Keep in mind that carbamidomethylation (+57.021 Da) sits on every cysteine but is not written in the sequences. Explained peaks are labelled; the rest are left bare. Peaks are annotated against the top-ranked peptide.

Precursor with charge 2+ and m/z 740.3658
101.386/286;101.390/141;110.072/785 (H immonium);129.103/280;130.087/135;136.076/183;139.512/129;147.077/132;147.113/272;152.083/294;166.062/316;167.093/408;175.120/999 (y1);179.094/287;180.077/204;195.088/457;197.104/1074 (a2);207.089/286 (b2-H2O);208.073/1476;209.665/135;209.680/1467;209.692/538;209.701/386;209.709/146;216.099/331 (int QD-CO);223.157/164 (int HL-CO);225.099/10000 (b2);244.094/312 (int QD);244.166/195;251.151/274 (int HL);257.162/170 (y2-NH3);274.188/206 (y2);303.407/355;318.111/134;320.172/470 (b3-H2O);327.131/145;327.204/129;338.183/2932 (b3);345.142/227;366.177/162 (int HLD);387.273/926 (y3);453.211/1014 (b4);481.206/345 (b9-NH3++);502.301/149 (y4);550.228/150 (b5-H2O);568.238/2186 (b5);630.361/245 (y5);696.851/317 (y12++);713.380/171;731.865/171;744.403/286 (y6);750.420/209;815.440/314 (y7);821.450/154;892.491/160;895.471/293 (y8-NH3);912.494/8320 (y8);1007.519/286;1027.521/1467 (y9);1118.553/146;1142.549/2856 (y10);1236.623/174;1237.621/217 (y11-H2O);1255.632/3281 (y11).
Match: SHLDDPANQDIVR
Conf.: 0.99
Chemical formula: C61H98N20O23
Theoretical neutral mass: 1478.7114 Da
Intensity explained: 80%
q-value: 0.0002
Source protein: Aconitate hydratase, mitochondrial (mAcon1, Q9VIE8)
Position in protein: 79-91
Species: Drosophila melanogaster
Peptide ends: one end was not made by the enzyme
Order not shown by the fragments: none

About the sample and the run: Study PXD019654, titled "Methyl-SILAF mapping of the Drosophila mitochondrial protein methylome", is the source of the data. Species sampled: Drosophila melanogaster. Protein digestion was performed with trypsin. Fragmentation = HCD.